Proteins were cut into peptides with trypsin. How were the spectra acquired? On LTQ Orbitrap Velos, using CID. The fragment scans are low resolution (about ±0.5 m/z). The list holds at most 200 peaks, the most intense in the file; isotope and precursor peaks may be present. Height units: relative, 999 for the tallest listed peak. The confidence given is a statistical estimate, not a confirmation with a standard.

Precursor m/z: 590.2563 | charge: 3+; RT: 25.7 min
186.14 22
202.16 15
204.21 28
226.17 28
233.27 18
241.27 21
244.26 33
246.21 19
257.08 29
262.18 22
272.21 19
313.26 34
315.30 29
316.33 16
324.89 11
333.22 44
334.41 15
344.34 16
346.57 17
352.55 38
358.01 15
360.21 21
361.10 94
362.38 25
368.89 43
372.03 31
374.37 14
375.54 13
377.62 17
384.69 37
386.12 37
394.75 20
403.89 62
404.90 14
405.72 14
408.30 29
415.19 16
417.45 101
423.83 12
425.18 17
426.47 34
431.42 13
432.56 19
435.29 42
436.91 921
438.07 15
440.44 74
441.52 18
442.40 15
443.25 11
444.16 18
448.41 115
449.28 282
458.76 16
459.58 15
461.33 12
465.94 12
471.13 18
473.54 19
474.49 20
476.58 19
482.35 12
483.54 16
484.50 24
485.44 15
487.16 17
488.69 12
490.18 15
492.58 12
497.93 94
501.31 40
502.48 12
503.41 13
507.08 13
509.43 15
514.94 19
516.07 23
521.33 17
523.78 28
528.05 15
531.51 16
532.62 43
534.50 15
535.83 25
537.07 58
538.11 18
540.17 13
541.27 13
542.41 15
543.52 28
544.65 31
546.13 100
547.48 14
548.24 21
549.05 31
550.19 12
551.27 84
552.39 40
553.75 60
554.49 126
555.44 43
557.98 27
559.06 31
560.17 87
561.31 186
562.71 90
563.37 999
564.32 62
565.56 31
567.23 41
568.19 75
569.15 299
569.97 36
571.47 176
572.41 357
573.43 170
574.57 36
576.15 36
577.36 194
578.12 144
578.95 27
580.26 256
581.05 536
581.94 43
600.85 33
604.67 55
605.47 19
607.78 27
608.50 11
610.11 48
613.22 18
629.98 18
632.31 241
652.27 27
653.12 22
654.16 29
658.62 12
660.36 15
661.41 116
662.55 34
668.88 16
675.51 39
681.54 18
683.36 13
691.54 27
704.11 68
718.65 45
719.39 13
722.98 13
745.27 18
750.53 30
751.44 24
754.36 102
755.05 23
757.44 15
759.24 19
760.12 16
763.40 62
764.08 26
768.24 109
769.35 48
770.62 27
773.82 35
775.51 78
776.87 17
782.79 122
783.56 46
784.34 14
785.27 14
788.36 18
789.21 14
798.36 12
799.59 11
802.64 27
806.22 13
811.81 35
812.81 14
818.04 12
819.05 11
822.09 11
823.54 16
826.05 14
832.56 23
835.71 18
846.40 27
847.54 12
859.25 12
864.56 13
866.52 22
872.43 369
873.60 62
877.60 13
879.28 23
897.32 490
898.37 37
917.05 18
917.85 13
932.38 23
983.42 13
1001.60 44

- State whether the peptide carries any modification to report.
  Yes. Modification list: carbamidomethylation on C3, oxidation on M4, carbamidomethylation on C6 and methylation on E9.

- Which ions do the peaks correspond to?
  333.22 is y3, 561.31 is y5, 632.31 is y6, 775.51 is y7, 872.43 is y8, 436.91 is y8(2+), 1001.60 is y9, 581.05 is y10(2+), 551.27 is b4, 768.24 is b6, 897.32 is b7, 449.28 is b7(2+), 497.93 is b8(2+), 569.15 is b9(2+), 661.41 is b11(2+), 572.41 is y10-18(2+), 754.36 is y13-18(2+), 386.12 is b3-18, 560.17 is b9-18(2+), 580.26 is a5, 552.39 is b4 isotope, 769.35 is b6 isotope, 873.60 is y8 isotope, 898.37 is b7 isotope

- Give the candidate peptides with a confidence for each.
  1) DKC[+57.0215]M[+15.9949]GC[+57.0215]EPE[+14.0157]AIDVSK - 0.90

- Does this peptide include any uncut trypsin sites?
  Number missed: 1, directly after K2.

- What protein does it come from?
  RlpA-like protein double-psi beta-barrel domain-containing protein (BN1723_009397, A0A0G4KPB3), residues 262 to 276 (other genes whose proteins hold it: 4).

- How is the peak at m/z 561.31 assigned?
  Peak at m/z 561.31, assigned y5: the last 5 residues (IDVSK), charge 1+.